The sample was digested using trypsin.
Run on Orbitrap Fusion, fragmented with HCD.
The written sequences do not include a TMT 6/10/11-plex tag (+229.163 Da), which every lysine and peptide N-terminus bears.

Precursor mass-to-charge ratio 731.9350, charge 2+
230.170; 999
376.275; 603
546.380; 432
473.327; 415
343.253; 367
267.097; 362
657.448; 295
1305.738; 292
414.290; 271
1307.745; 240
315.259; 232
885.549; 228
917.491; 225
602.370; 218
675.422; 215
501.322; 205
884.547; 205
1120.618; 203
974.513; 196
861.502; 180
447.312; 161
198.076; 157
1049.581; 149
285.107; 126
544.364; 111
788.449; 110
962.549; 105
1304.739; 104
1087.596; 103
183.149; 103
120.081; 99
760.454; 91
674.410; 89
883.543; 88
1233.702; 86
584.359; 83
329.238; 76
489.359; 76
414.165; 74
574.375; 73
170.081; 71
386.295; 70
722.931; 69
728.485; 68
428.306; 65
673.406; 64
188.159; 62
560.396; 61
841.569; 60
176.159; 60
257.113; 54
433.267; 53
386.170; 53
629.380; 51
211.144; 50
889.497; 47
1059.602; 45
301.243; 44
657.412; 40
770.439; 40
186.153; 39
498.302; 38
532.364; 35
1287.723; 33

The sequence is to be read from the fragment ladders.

In neutral form, the 2+ precursor at m/z 731.9350 has a mass of 1461.855 Da.

y ions: C-terminus first, starting mass water plus a proton (19.018):
y1 376.275: +357.257 = K(+229.16)
y2 489.359: +113.084 = L/I
y3 546.380: +57.021 = G
y4 675.422: +129.042 = E
y5 861.502: +186.080 = W
y6 962.549: +101.047 = T
y7 1049.581: +87.032 = S
y8 1120.618: +71.037 = A
Difference between MH+ and the last y ion: 342.24 = L/I with the terminal +229.16

The b-ion series, read from the N-terminus, with a start of 1.007 (one proton):
b1 343.253: +342.246 = L/I with the terminal +229.16
b2 414.290: +71.037 = A
b3 501.322: +87.032 = S
b4 602.370: +101.048 = T
b5 788.449: +186.079 = W
b6 917.491: +129.042 = E
b7 974.513: +57.022 = G
b8 1087.596: +113.083 = L/I
Remainder from the last b ion to MH+ minus water: 357.26 = K(+229.16)

matched_peptide = LASTWEGIK; calculated_mass = 1461.860 Da. These steps cannot tell L from I.

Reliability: firm
Fragment ions: [(376.275, "y1"), (489.359, "y2"), (546.380, "y3"), (675.422, "y4"), (861.502, "y5"), (962.549, "y6"), (1049.581, "y7"), (1120.618, "y8"), (343.253, "b1"), (414.290, "b2"), (501.322, "b3"), (602.370, "b4"), (788.449, "b5"), (917.491, "b6"), (974.513, "b7"), (1087.596, "b8"), (657.412, "y4-H2O"), (584.359, "b4-H2O"), (770.439, "b5-H2O"), (315.259, "a1"), (386.295, "a2"), (473.327, "a3"), (574.375, "a4"), (760.454, "a5"), (889.497, "a6"), (1059.602, "a8"), (722.931, "precursor-H2O^2"), (230.170, "whole tag")]